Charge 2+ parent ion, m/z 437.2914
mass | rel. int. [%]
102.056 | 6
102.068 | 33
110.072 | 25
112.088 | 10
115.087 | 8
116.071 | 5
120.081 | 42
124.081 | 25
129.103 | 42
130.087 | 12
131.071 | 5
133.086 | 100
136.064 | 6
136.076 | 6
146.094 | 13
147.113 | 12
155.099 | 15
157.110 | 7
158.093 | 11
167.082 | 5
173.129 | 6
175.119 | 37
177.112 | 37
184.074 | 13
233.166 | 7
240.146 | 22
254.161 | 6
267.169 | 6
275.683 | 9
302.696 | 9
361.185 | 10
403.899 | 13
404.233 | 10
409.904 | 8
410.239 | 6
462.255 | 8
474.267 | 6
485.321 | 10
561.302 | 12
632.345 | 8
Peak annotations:
m/z 147.113: y(1)
m/z 267.169: y(4)++
m/z 129.103: y(1)-H2O
m/z 130.087: y(1)-NH3
m/z 112.088: imm R-NH3
Putative peptide: KLVRMVK (strong)
Modified residues: none
Elemental formula: C39H76N12O8S
Calculated monoisotopic mass: 872.5630 Da
Precursor error: +6.0 ppm
Matched intensity: 13%
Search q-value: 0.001
Protein: Uncharacterized protein (NCU04224, V5ILP0)
Position in protein: 404-410
Taxon: Neurospora crassa
Neutral mass: 872.568 Da
Residues the ladder does not order: K1-V3, R4-V6

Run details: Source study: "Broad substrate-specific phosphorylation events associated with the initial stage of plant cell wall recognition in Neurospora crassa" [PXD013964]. Sample organism: Neurospora crassa. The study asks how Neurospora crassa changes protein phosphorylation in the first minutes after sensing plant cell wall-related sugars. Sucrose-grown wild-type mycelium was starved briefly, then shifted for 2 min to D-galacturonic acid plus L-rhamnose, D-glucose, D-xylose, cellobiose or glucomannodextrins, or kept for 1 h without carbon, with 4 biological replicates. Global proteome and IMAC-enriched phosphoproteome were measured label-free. Experimental condition: strain: FGSC 2489; genotype: wild type; medium: Vogel's salts, pre-grown on 2% sucrose; treatment: D-xylose; dose: 2 mM; time: 2 minute; extract: IMAC phosphopeptide enrichment. Protease for the digest: trypsin. The data come from Q Exactive.